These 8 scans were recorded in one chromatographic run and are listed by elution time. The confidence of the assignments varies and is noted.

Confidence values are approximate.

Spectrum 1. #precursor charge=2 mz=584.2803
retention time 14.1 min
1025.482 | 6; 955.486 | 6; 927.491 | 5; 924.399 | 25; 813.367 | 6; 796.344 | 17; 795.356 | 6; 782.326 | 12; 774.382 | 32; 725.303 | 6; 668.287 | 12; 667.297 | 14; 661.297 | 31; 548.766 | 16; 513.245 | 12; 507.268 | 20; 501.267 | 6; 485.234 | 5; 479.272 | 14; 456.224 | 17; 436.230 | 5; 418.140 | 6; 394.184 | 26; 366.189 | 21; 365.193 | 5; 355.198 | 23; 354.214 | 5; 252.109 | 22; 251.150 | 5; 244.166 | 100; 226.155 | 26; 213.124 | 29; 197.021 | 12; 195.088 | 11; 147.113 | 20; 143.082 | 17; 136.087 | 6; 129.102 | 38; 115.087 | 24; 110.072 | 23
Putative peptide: AAGGHLC(cam)Q(deam)QPK
P(correct): 0.70
Other contenders: AAGGHLC(cam)QQ(deam)PK (0.25)
From protein: Mucin-5B (MUC5B, Q9HC84)
Assignments, assuming the first:
110.072: immonium H
115.087: a2
129.102: y1-H2O
143.082: b2
147.113: y1
195.088: internal GH
226.155: y2-H2O
244.166: y2
251.150: internal HL
252.109: internal GGH
354.214: y3-H2O
355.198: y3-NH3
365.193: internal GGHL
366.189: a5
394.184: b5
418.140: internal C(cam)Q(deam)Q
456.224: y7 2+
479.272: a6
501.267: y4
507.268: b6
513.245: y9 2+
548.766: y10 2+
661.297: y5
667.297: b7
774.382: y6
796.344: b8
924.399: b9
1025.482: y9

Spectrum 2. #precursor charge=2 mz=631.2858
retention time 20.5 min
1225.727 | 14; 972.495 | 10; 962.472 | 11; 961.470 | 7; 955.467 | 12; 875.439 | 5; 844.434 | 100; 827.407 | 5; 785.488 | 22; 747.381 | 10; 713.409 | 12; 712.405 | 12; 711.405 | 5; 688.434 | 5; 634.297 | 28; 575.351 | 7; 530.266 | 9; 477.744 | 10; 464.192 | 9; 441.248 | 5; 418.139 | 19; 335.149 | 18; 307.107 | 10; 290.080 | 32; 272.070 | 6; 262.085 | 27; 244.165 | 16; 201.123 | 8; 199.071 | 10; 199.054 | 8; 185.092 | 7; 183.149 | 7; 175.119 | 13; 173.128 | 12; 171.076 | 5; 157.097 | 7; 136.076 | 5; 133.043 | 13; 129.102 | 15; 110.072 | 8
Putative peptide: C(cam)EQPLGLEC(cam)R
P(correct): 0.99
Modified residues: carbamidomethylation on C1 and carbamidomethylation on C9; Error: -1.6 ppm; From protein: Mucin-5B (MUC5B, Q9HC84); Specificity: one end was not made by the enzyme; Residues the ladder does not order: C1-E2, G6-L7
Assignments:
133.043: a1
175.119: y1
262.085: a2
272.070: b2-H2O
290.080: b2
335.149: y2
418.139: b3
464.192: y3
477.744: y8-H2O 2+
634.297: y5
747.381: y6
827.407: y7-NH3
844.434: y7
955.467: y8-NH3
972.495: y8

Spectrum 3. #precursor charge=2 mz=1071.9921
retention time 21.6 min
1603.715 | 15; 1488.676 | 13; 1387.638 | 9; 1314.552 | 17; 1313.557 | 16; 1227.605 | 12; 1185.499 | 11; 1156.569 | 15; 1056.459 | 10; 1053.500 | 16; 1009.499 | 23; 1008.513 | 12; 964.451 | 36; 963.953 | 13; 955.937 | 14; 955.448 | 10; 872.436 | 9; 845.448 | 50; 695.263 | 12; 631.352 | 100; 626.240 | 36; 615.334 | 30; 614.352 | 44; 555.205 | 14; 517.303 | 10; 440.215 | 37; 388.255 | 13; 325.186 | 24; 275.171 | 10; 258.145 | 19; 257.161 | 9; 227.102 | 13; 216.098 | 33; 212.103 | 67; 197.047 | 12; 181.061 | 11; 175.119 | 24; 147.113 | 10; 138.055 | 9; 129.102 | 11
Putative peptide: SQPNLDTC(cam)AFHEQ(deam)PELQK
P(correct): 0.95
Modified residues: carbamidomethylation on C8 and deamidation on Q13; Error: +0.4 ppm; Residues the ladder does not order: S1-Q2, P3-L5, E12-Q13
Assignments:
129.102: y1-H2O
147.113: y1
216.098: b2
257.161: y2-H2O
258.145: y2-NH3
275.171: y2
325.186: internal PNL
388.255: y3
440.215: internal PNLD
517.303: y4
614.352: y5
872.436: y7
955.448: y16-H2O 2+
955.937: y16-NH3 2+
964.451: y16 2+
1009.499: y8
1156.569: y9
1227.605: y10
1387.638: y11
1488.676: y12
1603.715: y13

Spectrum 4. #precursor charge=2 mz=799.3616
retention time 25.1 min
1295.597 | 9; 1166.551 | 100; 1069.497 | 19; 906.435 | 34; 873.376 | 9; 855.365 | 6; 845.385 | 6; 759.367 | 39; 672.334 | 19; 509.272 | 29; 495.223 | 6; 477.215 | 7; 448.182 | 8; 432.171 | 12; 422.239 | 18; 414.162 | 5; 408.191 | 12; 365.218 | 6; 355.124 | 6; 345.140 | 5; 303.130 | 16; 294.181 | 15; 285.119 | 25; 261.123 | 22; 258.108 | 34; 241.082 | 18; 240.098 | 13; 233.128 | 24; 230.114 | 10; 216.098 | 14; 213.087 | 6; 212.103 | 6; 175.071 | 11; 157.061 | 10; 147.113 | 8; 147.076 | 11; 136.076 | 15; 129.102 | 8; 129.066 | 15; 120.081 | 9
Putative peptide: SSQEPYFSYSGAFK
P(correct): 0.99
Modified residues: none; Error: -0.6 ppm; From protein: Lactotransferrin (LTF, P02788); Specificity: one end was not made by the enzyme; Residues the ladder does not order: none
Assignments:
120.081: immonium F
129.066: internal GA
129.102: y1-H2O
136.076: immonium Y
147.076: a2
147.113: y1
157.061: b2-H2O
175.071: b2
216.098: internal SQ
230.114: internal QE-CO
233.128: internal PY-CO
240.098: internal QE-H2O
258.108: internal QE
261.123: internal PY
285.119: b3-H2O
294.181: y2
303.130: b3
345.140: internal SQE
365.218: y3
408.191: internal PYF
414.162: b4-H2O
422.239: y4
432.171: b4
495.223: internal PYFS
509.272: y5
672.334: y6
759.367: y7
906.435: y8
1069.497: y9
1166.551: y10
1295.597: y11

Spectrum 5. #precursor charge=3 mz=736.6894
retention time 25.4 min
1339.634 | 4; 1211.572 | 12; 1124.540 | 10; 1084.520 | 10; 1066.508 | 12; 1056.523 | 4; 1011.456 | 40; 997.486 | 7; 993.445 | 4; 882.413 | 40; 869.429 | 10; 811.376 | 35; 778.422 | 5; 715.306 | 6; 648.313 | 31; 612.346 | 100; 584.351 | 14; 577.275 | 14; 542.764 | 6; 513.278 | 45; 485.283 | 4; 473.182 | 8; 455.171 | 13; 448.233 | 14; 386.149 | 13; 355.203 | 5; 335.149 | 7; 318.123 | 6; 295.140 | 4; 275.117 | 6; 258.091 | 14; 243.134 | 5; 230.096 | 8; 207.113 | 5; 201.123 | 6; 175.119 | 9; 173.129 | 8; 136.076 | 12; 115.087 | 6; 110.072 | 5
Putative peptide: (cam)-GRLEVPC(cam)QSLEAYAELC(cam)R
P(correct): 0.70
Assignments:
136.076: immonium Y
173.129: internal SL-CO
175.119: y1
201.123: internal SL
230.096: internal PC(cam)-CO
243.134: internal LE
258.091: internal PC(cam)
318.123: y2-NH3
335.149: y2
355.203: b6 2+
386.149: internal PC(cam)Q
448.233: y3
473.182: internal PC(cam)QS
485.283: a4
513.278: b4
542.764: b9 2+
577.275: y4
584.351: a5
612.346: b5
648.313: y5
715.306: internal PC(cam)QSLE
811.376: y6
869.429: b7
882.413: y7
993.445: y8-H2O
997.486: b8
1011.456: y8
1056.523: a9
1066.508: b9-H2O
1084.520: b9
1124.540: y9
1211.572: y10
1339.634: y11

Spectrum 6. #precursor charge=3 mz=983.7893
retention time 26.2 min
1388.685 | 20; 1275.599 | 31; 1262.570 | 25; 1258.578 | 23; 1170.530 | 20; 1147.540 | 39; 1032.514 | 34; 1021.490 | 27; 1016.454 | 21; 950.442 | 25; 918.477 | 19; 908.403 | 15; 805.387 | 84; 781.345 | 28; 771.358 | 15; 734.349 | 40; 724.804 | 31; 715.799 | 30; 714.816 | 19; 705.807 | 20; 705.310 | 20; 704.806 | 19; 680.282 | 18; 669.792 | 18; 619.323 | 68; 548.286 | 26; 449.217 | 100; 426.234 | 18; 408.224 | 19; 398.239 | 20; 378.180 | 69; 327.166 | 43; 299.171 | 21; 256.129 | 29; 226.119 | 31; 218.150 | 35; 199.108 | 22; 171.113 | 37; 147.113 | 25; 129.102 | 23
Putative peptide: unidentified

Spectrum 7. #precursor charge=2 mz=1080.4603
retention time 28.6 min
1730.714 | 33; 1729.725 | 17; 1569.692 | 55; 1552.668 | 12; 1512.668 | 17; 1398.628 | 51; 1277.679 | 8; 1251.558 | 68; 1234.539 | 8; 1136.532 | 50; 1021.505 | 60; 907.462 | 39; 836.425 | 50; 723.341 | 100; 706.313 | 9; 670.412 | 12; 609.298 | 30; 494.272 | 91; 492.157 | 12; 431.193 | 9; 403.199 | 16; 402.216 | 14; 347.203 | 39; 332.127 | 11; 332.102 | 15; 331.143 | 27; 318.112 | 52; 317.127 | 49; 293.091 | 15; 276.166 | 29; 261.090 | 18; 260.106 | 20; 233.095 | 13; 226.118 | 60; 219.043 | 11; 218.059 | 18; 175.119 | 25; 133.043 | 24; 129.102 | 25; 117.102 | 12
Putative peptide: no peptide assigned

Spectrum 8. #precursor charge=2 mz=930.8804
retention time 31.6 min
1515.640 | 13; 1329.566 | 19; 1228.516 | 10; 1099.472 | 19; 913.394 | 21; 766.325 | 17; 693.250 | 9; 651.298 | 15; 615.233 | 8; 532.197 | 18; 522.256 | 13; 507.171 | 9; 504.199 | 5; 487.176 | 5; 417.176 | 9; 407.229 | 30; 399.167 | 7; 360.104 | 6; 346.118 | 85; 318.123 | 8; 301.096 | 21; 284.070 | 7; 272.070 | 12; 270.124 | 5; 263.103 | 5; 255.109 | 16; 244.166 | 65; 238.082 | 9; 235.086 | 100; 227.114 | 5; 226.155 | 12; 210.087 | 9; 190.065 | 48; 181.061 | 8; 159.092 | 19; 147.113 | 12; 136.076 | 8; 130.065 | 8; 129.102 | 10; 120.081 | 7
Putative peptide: (cam)-C(cam)QWTEWFDEDYPK
P(correct): 0.75
Assignments:
120.081: immonium F
129.102: y1-H2O
136.076: immonium Y
147.113: y1
159.092: immonium W
190.065: a1
226.155: y2-H2O
244.166: y2
263.103: internal FD
318.123: a2
346.118: b2
360.104: internal DED
399.167: internal WTE-H2O
407.229: y3
417.176: internal WTE
504.199: a3
507.171: internal FDED
522.256: y4
532.197: b3
615.233: b4-H2O
651.298: y5
766.325: y6
913.394: y7
1099.472: y8
1228.516: y9
1329.566: y10
1515.640: y11

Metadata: Organism: Homo sapiens. Experimental condition: material: sputum. Digestion enzyme: trypsin. Instrument = Q Exactive HF.